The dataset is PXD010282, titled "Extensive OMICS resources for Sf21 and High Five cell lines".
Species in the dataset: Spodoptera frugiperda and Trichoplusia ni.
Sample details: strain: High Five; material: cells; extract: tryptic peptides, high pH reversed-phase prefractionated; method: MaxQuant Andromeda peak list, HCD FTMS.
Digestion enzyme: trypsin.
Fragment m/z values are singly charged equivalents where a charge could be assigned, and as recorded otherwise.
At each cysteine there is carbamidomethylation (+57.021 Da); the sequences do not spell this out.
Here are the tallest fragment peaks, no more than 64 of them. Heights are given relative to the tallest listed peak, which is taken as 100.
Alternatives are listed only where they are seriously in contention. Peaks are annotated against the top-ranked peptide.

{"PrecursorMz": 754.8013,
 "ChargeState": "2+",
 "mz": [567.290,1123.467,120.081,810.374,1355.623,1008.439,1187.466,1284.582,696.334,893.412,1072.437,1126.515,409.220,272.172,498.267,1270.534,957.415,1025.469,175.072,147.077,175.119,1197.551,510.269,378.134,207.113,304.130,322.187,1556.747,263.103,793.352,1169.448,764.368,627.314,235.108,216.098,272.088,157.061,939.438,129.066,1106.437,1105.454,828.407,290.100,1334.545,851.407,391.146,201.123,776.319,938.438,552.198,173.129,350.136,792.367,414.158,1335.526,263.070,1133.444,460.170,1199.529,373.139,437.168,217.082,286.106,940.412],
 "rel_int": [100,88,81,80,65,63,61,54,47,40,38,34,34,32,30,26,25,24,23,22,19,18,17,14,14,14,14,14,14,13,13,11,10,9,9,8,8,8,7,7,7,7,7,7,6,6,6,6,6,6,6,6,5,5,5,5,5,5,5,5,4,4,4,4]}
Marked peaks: F immonium (120.081), a2 (147.077), b2-18 (157.061), b2 (175.072), y1 (175.119), SF-28 internal (207.113), SF internal (235.108), DM(ox) internal (263.070), FD internal (263.103), b3-18 (304.130), y2 (322.187), SFD internal (350.136), y3 (409.220), b4 (437.168), y4 (510.269), b5 (552.198), y5 (567.290), y6 (696.334), y7-18 (792.367), y7-17 (793.352), y7 (810.374), y8-64 (893.412), y8 (957.415), y9-64 (1008.439), y9 (1072.437), y10-64 (1123.467), y10-18 (1169.448), y10 (1187.466), y11-64 (1270.534), y11 (1334.545)
Proposed sequence: SSFDDM(ox)NEGTSFR
ID confidence: firm
Calculated mass: 1507.5885 Da
Matched intensity: 67%
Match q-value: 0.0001
Taxon: Trichoplusia ni
Measured neutral mass: 1507.588 Da